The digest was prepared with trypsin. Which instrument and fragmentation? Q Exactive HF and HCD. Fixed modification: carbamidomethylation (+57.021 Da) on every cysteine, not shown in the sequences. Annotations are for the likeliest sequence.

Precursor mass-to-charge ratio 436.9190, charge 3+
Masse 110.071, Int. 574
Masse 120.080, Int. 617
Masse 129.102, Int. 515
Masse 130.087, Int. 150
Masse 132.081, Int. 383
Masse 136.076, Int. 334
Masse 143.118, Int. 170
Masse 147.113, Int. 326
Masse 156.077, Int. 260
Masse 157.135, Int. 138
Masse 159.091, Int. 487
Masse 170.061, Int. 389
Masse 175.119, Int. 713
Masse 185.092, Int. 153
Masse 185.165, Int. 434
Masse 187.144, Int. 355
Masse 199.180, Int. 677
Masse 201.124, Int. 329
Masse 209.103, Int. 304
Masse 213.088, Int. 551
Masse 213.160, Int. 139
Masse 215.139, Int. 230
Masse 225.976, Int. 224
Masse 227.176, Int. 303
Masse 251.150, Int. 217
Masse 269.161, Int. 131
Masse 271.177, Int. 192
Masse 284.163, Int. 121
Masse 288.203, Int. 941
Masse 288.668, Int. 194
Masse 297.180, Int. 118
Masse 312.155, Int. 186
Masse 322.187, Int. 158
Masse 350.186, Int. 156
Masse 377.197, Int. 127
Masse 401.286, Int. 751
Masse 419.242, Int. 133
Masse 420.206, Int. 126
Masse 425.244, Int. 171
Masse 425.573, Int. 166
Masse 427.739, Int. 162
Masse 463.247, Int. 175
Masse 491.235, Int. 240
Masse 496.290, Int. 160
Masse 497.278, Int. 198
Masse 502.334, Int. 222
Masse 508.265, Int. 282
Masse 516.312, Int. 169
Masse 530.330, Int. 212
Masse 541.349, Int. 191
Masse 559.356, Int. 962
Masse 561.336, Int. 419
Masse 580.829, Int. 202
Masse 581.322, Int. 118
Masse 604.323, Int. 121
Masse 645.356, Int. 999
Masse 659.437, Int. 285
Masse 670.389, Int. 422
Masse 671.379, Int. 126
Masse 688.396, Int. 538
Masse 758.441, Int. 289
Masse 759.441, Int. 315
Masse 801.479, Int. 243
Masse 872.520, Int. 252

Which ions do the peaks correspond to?
175.119 = y1; 288.203 = y2; 401.286 = y3; 502.334 = y4; 559.356 = y5; 688.396 = y6; 801.479 = y7; 872.520 = y8; 508.265 = b4; 271.177 = y2-17; 541.349 = y5-18; 670.389 = y6-18; 496.290 = y9-18^2; 322.187 = internal IHA; 110.071 = immonium H; 159.091 = immonium W

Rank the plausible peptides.
WIHALEGTILR (confidence 99%)

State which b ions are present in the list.
b4.

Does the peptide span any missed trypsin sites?
None were missed.

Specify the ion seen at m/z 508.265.
Identity of m/z 508.265: b4 - the first 4 residues (WIHA), charge 1+.

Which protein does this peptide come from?
Oxysterol-binding protein (osbpl9, A0A8D3DMC8), residues 89 to 99 (not unique: other genes encoding it, 1).